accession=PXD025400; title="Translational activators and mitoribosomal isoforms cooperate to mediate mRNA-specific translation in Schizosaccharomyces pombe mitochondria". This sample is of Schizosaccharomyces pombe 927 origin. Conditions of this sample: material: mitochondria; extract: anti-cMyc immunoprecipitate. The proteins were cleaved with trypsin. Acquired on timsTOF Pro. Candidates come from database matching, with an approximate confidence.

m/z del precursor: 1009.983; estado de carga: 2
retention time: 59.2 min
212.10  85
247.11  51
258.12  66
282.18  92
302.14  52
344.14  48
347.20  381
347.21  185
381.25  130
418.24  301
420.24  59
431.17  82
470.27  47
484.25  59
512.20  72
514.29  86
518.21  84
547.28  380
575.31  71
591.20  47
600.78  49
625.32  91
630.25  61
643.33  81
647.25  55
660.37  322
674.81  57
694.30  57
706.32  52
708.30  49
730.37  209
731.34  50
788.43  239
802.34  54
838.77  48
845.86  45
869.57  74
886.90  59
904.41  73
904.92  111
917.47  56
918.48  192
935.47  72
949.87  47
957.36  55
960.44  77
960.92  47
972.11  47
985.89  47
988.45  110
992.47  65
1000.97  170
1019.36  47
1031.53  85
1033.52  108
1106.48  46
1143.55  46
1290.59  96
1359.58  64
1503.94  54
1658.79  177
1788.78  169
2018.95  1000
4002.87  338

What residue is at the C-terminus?
R, that is, arginine.

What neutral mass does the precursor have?
In daltons, 2017.951, from (m/z − 1.00728) × 2.

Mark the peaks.
* 282.18 = b3-H2O
* 302.14 = SVD internal
* 347.20 = y3
* 381.25 = b4-H2O
* 418.24 = y4
* 431.17 = SVDE internal
* 514.29 = b5
* 547.28 = y5
* 625.32 = b6-H2O
* 643.33 = b6
* 660.37 = y6
* 730.37 = b7
* 788.43 = y7
* 802.34 = y14-NH3++
* 917.47 = y8
* 960.44 = y17++
* 988.45 = b9
* 1000.97 = p-H2O++
* 1031.53 = y9
* 1143.55 = y10-NH3
* 1359.58 = b12
* 1788.78 = y16-H2O
* 2018.95 = p

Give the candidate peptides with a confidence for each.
{"VISVDESEENEQLEATAR": "high"}

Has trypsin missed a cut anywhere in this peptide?
None present.